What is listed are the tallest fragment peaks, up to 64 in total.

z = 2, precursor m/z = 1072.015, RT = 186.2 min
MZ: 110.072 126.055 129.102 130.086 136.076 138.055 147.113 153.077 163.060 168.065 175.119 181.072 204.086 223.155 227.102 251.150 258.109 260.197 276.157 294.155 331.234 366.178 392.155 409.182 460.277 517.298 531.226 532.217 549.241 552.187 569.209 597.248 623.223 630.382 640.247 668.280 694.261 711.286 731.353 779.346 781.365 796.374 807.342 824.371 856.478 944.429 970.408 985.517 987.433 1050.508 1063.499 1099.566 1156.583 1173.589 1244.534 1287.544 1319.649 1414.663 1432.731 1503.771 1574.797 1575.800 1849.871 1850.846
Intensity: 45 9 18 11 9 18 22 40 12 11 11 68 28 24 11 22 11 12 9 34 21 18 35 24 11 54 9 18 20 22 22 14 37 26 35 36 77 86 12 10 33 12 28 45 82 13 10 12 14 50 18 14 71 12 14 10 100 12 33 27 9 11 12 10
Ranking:
1. [+43.0058]-HIDC[+57.0215]AAIYGNEPEIGEALK: 0.99
Chemical formula: C92H143N25O32S
Theoretical neutral mass: 2142.0052 Da
Share of listed intensity explained: 62%
Source protein: Aldo-keto reductase family 1 member A1 (AKR1A1, P14550)
Residues: 43-61
Species: Homo sapiens
Observed mass: 2142.015 Da
Order not fixed by the main ion series: P12-E13
Matched peaks: y1+ at 147.113, y2+ at 260.197, y3+ at 331.234, y4+ at 460.277, y5+ at 517.298, y6+ at 630.382, y8+ at 856.478, y9+ at 985.517, y10+ at 1099.566, y11+ at 1156.583, y12+ at 1319.649, y13+ at 1432.731, y14+ at 1503.771, y15+ at 1574.797, y17+ at 1849.871, b1+ at 181.072, b2+ at 294.155, b3+ at 409.182, b4+ at 569.209, b5+ at 640.247, b6+ at 711.286, b7+ at 824.371, b8+ at 987.433, b11+ at 1287.544, y1-H2O+ at 129.102, y1-NH3+ at 130.086, a1+ at 153.077, a7+ at 796.374, parent-NH3++ at 1063.499, internal-EP at 227.102, internal-GEA at 258.109, imm. H at 110.072, imm. Y at 136.076, y15+ 13C at 1575.800

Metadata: Biological source: Homo sapiens. Digestion of the proteins employed trypsin. The method of fragmentation was HCD.